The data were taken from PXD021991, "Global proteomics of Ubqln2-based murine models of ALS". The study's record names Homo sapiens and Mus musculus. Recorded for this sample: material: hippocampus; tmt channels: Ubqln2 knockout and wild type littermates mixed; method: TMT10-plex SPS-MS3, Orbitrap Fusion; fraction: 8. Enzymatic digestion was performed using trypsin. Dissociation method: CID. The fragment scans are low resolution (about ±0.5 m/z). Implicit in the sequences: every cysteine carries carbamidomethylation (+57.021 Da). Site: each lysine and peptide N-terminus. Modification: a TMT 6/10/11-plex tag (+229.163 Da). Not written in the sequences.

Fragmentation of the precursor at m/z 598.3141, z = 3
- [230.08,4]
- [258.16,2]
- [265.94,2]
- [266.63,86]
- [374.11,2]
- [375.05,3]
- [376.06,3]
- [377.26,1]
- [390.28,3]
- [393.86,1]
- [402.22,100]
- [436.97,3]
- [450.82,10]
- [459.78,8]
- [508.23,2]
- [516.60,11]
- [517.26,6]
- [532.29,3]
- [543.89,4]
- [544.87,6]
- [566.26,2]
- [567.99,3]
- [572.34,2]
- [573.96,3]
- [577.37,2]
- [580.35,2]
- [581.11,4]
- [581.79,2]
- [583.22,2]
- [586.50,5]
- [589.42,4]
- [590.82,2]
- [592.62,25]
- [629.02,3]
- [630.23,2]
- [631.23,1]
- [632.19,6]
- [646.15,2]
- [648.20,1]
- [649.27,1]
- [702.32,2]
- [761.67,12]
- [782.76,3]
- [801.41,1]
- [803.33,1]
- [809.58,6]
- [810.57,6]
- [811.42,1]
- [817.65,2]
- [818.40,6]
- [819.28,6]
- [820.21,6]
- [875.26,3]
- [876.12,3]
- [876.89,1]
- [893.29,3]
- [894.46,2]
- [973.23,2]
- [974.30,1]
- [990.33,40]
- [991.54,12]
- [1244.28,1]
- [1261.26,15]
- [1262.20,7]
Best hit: CLEENN[Deamidated]GVDKR
Confidence in the match: 85%
Other possibilities: CIEENN[Deamidated]GVDKR (10%)
Mods: deamidation on N6 | Formula: C68[13C]8H127N19[15N]2O26S | Calculated monoisotopic mass: 1791.9191 Da | Intensity explained: 67% | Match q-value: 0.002 | Measured neutral mass: 1791.920 Da
Peaks accounted for for the first candidate: 532.29 y2 +KR, 266.63 y2(2+), 803.33 y5 +GVD, 402.22 y5(2+), 459.78 y6(2+) +N[Deamidated], 516.60 y7(2+) +N, 581.11 y8(2+) +E, 702.32 y10(2+) +LE, 632.19 b3 +CLE, 875.26 b5 +EN, 990.33 b6 +N[Deamidated], 1261.26 b9 +GVD, 450.82 y6-H2O(2+), 592.62 prec-H2O(3+), 1262.20 b9 M+1